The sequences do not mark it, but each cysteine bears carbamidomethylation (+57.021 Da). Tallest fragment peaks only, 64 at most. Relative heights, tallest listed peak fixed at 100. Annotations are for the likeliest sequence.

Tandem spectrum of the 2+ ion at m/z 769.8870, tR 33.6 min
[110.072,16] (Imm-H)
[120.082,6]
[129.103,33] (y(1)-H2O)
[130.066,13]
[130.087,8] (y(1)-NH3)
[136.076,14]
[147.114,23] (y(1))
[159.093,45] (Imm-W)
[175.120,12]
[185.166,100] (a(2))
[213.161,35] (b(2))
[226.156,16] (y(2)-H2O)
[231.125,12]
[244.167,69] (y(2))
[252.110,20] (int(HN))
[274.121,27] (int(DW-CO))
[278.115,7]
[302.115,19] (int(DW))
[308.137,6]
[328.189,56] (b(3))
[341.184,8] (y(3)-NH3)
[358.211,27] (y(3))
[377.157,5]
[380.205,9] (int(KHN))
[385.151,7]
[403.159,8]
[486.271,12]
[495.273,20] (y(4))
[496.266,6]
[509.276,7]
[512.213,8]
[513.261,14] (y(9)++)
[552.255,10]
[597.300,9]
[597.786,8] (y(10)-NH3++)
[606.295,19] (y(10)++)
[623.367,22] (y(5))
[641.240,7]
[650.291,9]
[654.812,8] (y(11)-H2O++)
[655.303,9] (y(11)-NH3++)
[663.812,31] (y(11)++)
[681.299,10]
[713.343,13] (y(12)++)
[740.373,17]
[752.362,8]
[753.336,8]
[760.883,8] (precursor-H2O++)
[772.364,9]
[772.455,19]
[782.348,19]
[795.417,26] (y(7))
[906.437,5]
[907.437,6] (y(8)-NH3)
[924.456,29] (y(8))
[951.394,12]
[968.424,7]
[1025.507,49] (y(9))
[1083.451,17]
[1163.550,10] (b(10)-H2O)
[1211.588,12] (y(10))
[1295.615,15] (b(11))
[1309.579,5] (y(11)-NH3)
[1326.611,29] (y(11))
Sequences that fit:
* LVDWTEGDKHNPK (prob. 0.99)
Mods: none
Error: +4.5 ppm
Matched intensity: 75%
Backbone bonds with an ion: 11 of 12
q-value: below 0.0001
Protein: Major facilitator superfamily multidrug transporter NAG3 (NAG3, A0A1D8PQG0)
Taxon: Candida albicans
Measured neutral mass: 1537.759 Da

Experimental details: Species of origin: Candida albicans. Recorded for this sample: material: isolated mitochondria; extract: FASP trypsin digest. Digested with trypsin. Mass spectrometer: LTQ Orbitrap Elite. Fragmentation method: HCD.